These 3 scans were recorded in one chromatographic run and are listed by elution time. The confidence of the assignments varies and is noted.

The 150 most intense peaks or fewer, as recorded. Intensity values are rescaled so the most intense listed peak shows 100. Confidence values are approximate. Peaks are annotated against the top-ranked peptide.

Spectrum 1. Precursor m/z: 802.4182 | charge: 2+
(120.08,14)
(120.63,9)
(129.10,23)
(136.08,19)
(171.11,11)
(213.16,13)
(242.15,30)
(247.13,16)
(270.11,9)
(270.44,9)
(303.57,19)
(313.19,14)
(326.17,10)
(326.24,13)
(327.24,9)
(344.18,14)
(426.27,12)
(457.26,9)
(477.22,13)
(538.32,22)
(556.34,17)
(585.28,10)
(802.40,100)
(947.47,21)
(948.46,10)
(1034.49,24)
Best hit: unassigned

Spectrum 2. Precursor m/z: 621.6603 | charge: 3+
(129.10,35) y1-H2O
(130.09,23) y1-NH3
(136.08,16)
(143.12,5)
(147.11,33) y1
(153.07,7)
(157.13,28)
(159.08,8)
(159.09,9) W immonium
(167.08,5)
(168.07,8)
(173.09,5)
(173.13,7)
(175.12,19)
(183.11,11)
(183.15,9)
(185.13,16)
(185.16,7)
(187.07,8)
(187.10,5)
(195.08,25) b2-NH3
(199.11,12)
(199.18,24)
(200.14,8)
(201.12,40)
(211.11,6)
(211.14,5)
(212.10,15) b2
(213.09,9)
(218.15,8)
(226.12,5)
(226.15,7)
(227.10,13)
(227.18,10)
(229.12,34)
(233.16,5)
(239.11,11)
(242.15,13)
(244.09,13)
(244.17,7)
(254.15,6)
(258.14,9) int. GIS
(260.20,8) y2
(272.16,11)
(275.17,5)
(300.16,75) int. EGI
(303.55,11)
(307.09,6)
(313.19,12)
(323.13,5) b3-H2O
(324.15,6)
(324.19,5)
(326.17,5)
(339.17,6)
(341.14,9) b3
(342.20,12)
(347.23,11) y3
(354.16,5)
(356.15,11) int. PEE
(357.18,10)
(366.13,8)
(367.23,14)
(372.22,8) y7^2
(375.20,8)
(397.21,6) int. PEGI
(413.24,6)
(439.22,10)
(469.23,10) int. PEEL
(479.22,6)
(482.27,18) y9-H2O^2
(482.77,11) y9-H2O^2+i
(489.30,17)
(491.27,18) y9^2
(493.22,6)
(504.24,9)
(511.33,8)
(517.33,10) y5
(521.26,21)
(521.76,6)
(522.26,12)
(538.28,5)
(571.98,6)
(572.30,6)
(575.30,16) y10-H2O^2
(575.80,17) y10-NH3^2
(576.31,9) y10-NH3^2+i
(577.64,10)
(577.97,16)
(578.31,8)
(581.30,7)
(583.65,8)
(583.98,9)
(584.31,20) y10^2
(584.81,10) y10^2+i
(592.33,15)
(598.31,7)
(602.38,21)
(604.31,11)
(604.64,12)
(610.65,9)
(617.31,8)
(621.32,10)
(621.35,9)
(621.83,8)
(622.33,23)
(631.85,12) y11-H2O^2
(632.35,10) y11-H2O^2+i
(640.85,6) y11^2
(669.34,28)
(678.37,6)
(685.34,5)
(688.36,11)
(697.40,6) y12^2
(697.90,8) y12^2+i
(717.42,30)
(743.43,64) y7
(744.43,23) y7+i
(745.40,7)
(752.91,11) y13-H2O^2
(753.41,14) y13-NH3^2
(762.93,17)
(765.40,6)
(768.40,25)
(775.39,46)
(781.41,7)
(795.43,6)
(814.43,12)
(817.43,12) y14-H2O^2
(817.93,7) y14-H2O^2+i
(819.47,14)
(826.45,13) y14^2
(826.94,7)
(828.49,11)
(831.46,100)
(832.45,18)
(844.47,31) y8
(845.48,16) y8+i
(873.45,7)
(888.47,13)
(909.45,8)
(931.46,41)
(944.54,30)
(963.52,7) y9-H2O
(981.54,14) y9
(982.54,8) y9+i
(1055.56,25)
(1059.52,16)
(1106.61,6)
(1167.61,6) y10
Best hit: NPEELIWHTPEGISIK (90%)

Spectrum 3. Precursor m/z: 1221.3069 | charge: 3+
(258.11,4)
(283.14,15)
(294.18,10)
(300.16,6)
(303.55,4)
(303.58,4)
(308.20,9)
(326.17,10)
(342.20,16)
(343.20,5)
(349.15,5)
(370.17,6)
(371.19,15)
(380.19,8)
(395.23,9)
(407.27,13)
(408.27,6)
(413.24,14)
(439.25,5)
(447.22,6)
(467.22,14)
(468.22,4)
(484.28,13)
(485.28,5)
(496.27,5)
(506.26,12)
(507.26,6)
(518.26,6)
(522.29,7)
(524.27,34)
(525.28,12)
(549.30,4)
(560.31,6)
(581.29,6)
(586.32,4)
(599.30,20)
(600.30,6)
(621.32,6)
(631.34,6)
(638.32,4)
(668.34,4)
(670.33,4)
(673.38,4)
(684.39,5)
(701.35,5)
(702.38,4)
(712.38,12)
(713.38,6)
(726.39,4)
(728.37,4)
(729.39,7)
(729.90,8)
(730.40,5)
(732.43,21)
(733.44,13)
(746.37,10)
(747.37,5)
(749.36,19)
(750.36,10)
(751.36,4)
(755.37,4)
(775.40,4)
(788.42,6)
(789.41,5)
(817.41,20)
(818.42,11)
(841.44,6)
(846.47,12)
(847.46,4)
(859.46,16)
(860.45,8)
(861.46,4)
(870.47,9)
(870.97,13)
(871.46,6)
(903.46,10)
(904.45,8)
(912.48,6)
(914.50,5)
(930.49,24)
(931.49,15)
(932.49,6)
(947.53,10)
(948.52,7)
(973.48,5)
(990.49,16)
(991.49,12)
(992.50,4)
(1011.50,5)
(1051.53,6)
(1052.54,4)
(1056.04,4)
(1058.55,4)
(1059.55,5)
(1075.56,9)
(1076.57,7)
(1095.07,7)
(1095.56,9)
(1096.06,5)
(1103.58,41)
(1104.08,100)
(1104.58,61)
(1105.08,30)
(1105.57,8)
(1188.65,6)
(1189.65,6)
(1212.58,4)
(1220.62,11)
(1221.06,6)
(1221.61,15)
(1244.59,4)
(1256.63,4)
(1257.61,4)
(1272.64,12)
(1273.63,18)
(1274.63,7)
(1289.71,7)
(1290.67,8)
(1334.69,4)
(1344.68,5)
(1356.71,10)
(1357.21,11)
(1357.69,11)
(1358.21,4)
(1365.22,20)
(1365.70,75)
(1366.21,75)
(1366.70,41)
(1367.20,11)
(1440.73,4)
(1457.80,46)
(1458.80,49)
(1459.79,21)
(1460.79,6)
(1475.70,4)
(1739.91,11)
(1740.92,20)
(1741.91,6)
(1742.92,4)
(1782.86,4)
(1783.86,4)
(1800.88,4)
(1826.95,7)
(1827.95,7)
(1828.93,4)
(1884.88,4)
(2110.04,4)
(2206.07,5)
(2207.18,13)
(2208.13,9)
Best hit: none found

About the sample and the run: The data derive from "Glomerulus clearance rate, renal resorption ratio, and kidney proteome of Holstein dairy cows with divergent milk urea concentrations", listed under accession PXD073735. Species: Bos taurus. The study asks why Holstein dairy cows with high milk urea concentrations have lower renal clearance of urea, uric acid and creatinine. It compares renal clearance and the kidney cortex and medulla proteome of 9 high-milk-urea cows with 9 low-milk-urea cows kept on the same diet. Conditions of this sample: strain: German Holstein; material: kidney cortex and medulla; medium: total mixed ration, 15% crude protein. enzyme=trypsin. Acquired on Q Exactive HF.